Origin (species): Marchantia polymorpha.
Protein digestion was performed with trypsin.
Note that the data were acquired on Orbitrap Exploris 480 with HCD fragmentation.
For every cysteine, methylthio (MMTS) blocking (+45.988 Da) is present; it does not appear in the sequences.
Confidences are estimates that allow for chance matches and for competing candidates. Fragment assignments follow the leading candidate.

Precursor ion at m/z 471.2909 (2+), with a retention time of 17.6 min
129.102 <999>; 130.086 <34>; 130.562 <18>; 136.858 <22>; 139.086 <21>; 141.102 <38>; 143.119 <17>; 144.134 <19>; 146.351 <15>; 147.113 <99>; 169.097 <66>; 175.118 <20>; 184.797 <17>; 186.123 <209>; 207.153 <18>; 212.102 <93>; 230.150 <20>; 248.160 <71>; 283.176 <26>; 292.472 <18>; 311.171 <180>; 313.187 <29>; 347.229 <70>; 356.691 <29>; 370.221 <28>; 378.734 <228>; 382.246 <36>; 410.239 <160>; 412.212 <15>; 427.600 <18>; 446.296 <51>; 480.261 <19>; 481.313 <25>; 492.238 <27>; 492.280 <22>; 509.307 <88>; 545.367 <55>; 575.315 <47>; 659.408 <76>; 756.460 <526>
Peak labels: 147.113 (y1 +K) | 248.160 (y2 +T) | 347.229 (y3 +V) | 446.296 (y4 +V) | 545.367 (y5 +V) | 659.408 (y6 +N) | 756.460 (y7 +P) | 378.734 (y7²⁺) | 186.123 (b2 +GK) | 283.176 (b3 +P) | 129.102 (y1-H2O) | 130.086 (y1-NH3) | 230.150 (y2-H2O) | 370.221 (y7-NH3²⁺) | 169.097 (b2-NH3) | 212.102 (internal-PN) | 311.171 (internal-PNV) | 313.187 (internal-NVV) | 410.239 (internal-PNVV) | 509.307 (internal-PNVVV)
Interpretation: GKPNVVVTK
Estimated confidence: near certain
Runners-up: none
Precursor error: -3.5 ppm
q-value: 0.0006
Measured neutral mass: 940.567 Da
Order not fixed by the main ion series: G1-K2